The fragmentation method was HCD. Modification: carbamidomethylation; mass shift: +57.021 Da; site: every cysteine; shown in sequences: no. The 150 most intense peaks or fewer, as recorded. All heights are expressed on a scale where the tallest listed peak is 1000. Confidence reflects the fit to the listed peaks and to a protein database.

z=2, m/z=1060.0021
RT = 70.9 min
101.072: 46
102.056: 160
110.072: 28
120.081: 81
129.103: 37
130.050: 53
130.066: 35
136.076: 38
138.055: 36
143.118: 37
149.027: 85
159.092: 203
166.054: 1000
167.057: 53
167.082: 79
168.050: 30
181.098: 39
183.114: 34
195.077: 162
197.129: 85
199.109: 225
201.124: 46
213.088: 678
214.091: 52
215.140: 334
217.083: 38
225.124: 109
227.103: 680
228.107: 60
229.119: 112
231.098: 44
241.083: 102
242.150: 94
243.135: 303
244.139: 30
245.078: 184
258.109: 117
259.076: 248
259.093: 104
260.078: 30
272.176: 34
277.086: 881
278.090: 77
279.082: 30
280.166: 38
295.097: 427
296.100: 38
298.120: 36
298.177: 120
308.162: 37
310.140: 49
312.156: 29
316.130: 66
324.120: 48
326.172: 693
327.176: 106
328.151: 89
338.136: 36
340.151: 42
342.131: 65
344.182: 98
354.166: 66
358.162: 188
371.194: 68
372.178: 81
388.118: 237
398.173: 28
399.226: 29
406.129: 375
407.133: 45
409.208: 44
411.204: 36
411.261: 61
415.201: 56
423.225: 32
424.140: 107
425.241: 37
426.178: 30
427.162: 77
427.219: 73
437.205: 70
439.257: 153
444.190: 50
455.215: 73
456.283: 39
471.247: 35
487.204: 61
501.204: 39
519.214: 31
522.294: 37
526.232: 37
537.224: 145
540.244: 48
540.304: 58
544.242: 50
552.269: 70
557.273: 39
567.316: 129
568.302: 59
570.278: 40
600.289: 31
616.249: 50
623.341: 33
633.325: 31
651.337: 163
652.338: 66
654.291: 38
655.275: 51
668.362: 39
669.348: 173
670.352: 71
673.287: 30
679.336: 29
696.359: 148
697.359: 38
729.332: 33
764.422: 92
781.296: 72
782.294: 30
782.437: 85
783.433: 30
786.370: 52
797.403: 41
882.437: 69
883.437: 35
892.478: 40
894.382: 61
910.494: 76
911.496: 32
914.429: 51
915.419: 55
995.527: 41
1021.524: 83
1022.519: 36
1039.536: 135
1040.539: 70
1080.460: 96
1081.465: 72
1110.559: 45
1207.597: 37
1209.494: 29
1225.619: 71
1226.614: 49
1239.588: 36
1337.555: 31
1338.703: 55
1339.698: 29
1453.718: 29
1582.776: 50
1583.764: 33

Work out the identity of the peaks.
- immonium Q, 101.072
- a1+, 102.056
- immonium W, 159.092
- y1+, 166.054
- y1+ isotope, 167.057
- internal-TP-H2O, 181.098
- internal-TP, 199.109
- internal-EV-CO, 201.124
- a2+, 215.140
- internal-DE-CO, 217.083
- b2-H2O+, 225.124
- internal-PE, 227.103
- internal-PE isotope, 228.107
- internal-EV, 229.119
- y2-CH4SO+, 231.098
- internal-EE-H2O, 241.083
- internal-LQ, 242.150
- b2+, 243.135
- b2+ isotope, 244.139
- internal-DE, 245.078
- internal-QE, 258.109
- internal-EE, 259.093
- y2-H2O+, 277.086
- y2-H2O+ isotope, 278.090
- y2+, 295.097
- y2+ isotope, 296.100
- internal-EW-H2O, 298.120
- internal-TPE-H2O, 310.140
- internal-EW, 316.130
- b3-H2O+, 326.172
- b3-H2O+ isotope, 327.176
- internal-TPE, 328.151
- internal-LDE-H2O, 340.151
- b3+, 344.182
- internal-ELE-H2O, 354.166
- internal-LDE, 358.162
- internal-LQE, 371.194
- internal-ELE, 372.178
- y3-H2O+, 406.129
- y3-H2O+ isotope, 407.133
- internal-WLD, 415.201
- b4-H2O+, 423.225
- y3+, 424.140
- internal-QEW-H2O, 426.178
- internal-TPEV, 427.219
- internal-PEVL, 439.257
- internal-QEW, 444.190
- internal-LDEL, 471.247
- internal-DELE, 487.204
- y4-H2O+, 519.214
- y4+, 537.224
- internal-EWLD, 544.242
- b5-H2O+, 552.269
- internal-LQEW, 557.273
- internal-PEVLQ, 567.316
- b5+, 570.278
- b6-H2O+, 651.337
- b6-H2O+ isotope, 652.338
- b6+, 669.348
- b6+ isotope, 670.352
- internal-PEVLQE, 696.359
- internal-PEVLQE isotope, 697.359
- b7-H2O+, 764.422
- y6+, 781.296
- y6+ isotope, 782.294
- b7+, 782.437
- b8-H2O+, 892.478
- y7+, 894.382
- b8+, 910.494
- b8+ isotope, 911.496
- b9-H2O+, 1021.524
- b9-H2O+ isotope, 1022.519
- b9+, 1039.536
- b9+ isotope, 1040.539
- y8+, 1080.460
- y8+ isotope, 1081.465
- b10-H2O+, 1207.597
- y9+, 1209.494
- b10+, 1225.619
- b10+ isotope, 1226.614
- y10+, 1337.555
- b11+, 1338.703
- b11+ isotope, 1339.698
- b12+, 1453.718
- b13+, 1582.776

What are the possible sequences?
ELTPEVLQEWLDELEEM[+15.9949], very strong

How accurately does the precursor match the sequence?
Calculation gives m/z 1059.9930, hence an error of +8.6 ppm.

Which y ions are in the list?
y1, y2, y3, y4, y6, y7, y8, y9 and y10.

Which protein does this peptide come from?
Antithrombin-III (SERPINC1, P01008), residues 330 to 346.